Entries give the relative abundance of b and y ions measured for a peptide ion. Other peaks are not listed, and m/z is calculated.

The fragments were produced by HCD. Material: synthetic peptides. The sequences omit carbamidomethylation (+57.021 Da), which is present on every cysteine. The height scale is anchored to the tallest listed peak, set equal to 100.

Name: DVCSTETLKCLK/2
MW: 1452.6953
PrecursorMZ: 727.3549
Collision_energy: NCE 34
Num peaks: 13
147.113 66 y1
215.103 20 b2
260.197 22 y2
375.133 27 b3
420.228 46 y3
548.323 33 y4
620.307 100 y10(2+)
661.407 19 y5
762.454 41 y6
891.497 28 y7
992.544 33 y8
1079.577 60 y9
1239.607 27 y10

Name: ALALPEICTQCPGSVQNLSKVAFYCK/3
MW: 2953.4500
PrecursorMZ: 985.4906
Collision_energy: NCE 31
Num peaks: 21
147.113 3 y1
185.128 56 b2
256.166 100 b3
307.143 11 y2
369.250 8 b4
470.207 11 y3
595.345 3 b6
617.275 10 y4
688.312 16 y5
787.381 11 y6
849.438 11 y15(2+)
915.476 4 y7
929.453 10 y16(2+)
993.482 3 y17(2+)
1002.508 9 y8
1044.006 7 y18(2+)
1124.021 14 y19(2+)
1180.563 7 y20(2+)
1293.611 33 y22(2+)
1357.693 14 y11
1697.868 11 y15

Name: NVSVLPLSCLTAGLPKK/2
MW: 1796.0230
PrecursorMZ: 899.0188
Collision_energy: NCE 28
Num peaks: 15
147.113 8 y1
214.119 28 b2
301.151 8 b3
372.261 11 y3
400.219 11 b4
513.303 11 b5
642.871 20 y12(2+)
699.413 9 y13(2+)
792.463 8 y15(2+)
1074.598 8 y10
1284.734 100 y12
1397.818 26 y13
1425.777 5 b14
1496.887 6 y14
1583.919 6 y15

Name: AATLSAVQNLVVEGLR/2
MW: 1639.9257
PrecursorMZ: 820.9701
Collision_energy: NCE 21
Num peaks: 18
175.119 43 y1
244.129 24 b3
345.224 51 y3
444.245 20 b5
474.267 40 y4
515.282 24 b6
573.336 68 y5
614.351 50 b7
672.404 52 y6
742.409 24 b8
785.488 20 y7
899.531 59 y8
969.536 21 b10
1027.589 100 y9
1068.605 31 b11
1126.658 80 y10
1197.695 49 y11
1284.727 67 y12

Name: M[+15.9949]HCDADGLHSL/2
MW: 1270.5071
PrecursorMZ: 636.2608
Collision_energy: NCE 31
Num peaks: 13
110.071 100 imm(H)
285.102 39 b2
356.193 45 y3
445.132 12 b3
526.298 13 y5
527.197 28 b9(2+)
562.743 9 y10(2+)
570.714 14 b10(2+)
746.223 12 b6
803.245 17 b7
827.389 13 y8
916.329 45 b8
987.420 38 y9

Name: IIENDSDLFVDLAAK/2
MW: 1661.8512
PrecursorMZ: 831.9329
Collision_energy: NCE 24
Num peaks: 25
147.113 12 y1
218.150 21 y2
227.175 100 b2
289.187 19 y3
356.218 25 b3
402.271 15 y4
470.261 8 b4
517.298 34 y5
585.288 15 b5
616.366 33 y6
672.320 4 b6
718.849 23 y13(2+)
763.435 44 y7
775.391 16 y14(2+)
787.347 10 b7
876.519 23 y8
900.431 6 b8
991.546 23 y9
1047.499 6 b9
1078.578 32 y10
1193.605 24 y11
1261.595 3 b11
1307.648 44 y12
1436.690 67 y13
1549.774 4 y14

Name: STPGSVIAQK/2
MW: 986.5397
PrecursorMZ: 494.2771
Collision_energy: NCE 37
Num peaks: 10
147.113 27 y1
189.087 28 b2
275.171 16 y2
346.208 48 y3
400.237 88 y8(2+)
459.293 30 y4
558.361 11 y5
645.393 31 y6
702.414 100 y7
799.467 50 y8

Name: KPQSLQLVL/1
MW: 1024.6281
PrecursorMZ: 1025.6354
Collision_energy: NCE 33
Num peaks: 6
226.155 51 b2
354.214 43 b3
554.330 68 b5
682.388 66 b6
795.472 82 b7
894.541 100 b8